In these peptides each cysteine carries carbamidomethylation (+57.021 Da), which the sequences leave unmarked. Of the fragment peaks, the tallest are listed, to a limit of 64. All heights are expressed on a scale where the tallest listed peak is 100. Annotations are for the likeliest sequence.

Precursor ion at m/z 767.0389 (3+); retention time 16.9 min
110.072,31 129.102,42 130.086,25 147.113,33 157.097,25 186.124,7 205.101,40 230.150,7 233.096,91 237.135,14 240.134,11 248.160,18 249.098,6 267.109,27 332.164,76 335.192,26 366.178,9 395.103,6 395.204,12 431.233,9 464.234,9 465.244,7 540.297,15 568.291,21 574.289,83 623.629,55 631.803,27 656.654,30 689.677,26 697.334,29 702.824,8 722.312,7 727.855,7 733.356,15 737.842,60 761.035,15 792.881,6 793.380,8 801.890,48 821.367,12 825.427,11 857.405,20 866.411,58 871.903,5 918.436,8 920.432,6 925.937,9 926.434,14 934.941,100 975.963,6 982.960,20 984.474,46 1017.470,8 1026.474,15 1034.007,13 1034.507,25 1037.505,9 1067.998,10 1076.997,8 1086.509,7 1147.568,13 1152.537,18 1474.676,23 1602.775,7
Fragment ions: y1 +K at 147.113, y2 +T at 248.160, y3 +S at 335.192, y4 +E at 464.234, y8 at 821.367, y11 +LGR at 1147.568, y11++ at 574.289, y12++ +D at 631.803, y14 +PD at 1474.676, y14++ at 737.842, y15 +K at 1602.775, y15++ at 801.890, y16++ +E at 866.411, y17++ +H at 934.941, y18++ +V at 984.474, y18+++ at 656.654, y19++ +V at 1034.007, y19+++ at 689.677, y20+++ +M at 733.356, b2 +TM at 233.096, b3 +V at 332.164, b4 +V at 431.233, b5 +H at 568.291, b6 +E at 697.334, b7 +K at 825.427, b9 +PD at 1037.505, b10 +D at 1152.537, b17++ at 918.436, b18++ +E at 982.960, b19++ +S at 1026.474, b20++ +T at 1076.997, y1-H2O at 129.102, y1-NH3 at 130.086, y2-H2O at 230.150, y10-NH3 at 1017.470, y15-H2O++ at 792.881, y15-NH3++ at 793.380, y16-H2O++ at 857.405, y17-H2O++ at 925.937, y17-NH3++ at 926.434, y18-NH3++ at 975.963, b20-H2O++ at 1067.998, a2 at 205.101, a5 at 540.297, parent-H2O+++ at 761.035, internal VH at 237.135, internal HE-H2O at 249.098, internal HE at 267.109, internal VHE at 366.178, internal HEK at 395.204, internal VVHE at 465.244, immonium H at 110.072, y19++ M+1 at 1034.507
Proposed peptides:
* TMVVHEKPDDLGRGGNEESTK (confidence 0.99)
Chemical formula: C94H155N29O36S
Calculated monoisotopic mass: 2298.0910 Da
Intensity explained: 90%
Backbone bonds with an ion: 14 of 20
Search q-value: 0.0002

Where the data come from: Proteins were subjected to digestion with trypsin. Instrument for these spectra: Q Exactive HF-X.